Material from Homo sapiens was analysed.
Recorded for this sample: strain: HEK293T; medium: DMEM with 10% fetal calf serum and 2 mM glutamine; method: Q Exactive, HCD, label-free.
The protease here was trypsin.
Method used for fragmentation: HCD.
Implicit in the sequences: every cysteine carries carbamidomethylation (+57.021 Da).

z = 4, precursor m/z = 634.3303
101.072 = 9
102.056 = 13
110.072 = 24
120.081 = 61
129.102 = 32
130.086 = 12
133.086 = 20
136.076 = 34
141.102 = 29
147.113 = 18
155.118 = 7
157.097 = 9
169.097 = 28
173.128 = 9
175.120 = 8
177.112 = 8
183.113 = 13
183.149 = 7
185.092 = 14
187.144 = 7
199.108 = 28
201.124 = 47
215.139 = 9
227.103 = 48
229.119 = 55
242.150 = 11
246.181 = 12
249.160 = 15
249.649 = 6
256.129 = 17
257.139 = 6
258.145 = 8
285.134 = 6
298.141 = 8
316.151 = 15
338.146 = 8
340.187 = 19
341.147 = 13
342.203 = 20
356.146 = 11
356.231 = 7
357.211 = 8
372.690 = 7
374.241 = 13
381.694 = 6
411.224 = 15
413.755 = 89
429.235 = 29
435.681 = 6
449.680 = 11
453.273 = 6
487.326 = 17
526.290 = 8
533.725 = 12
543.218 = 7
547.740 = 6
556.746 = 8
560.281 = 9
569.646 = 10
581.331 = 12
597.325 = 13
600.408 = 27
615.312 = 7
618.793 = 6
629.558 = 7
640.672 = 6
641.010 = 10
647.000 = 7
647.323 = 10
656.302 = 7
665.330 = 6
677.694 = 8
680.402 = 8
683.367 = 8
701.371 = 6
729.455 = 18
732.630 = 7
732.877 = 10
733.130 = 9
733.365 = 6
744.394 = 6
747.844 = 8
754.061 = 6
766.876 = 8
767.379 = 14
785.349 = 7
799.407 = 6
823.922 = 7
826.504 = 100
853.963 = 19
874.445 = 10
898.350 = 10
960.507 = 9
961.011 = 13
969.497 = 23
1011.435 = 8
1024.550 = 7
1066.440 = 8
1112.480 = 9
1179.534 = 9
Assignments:
y1 +K 147.113
y2 +V 246.181
y3 +Q 374.241
y4 +L 487.326
y5 +L 600.408
y6 +E 729.455
y7 +P 826.504
y7++ 413.755
y16++ 969.497
b2 +ID 229.119
b3 +I 342.203
b4 +S 429.235
b5 +P 526.290
b6 +A 597.325
b13++ 747.844
y1-H2O 129.102
y1-NH3 130.086
y3-H2O 356.231
y3-NH3 357.211
b4-H2O 411.224
a2 201.124
PA-CO internal 141.102
SP-CO internal 157.097
PA internal 169.097
SP internal 185.092
LT-CO internal 187.144
TP internal 199.108
LT internal 215.139
PE internal 227.103
LQ internal 242.150
SPA internal 256.129
APE internal 298.141
DIS internal 316.151
PEL internal 340.187
PEN internal 341.147
PELL internal 453.273
PELLQ internal 581.331
PELLQV internal 680.402
Imm-Q 101.072
Imm-E 102.056
Imm-H 110.072
Imm-Y 136.076
What it could be:
* IDISPAPENPHYCLTPELLQVK (almost certain)
PTMs: only the fixed ones; Formula: C114H180N28O35S; Theoretical neutral mass: 2533.2887 Da; Precursor error: +1.4 ppm; Explained intensity: 63%; Backbone bonds with an ion: 13 of 21; Protein's organism: Homo sapiens; Measured neutral mass: 2533.292 Da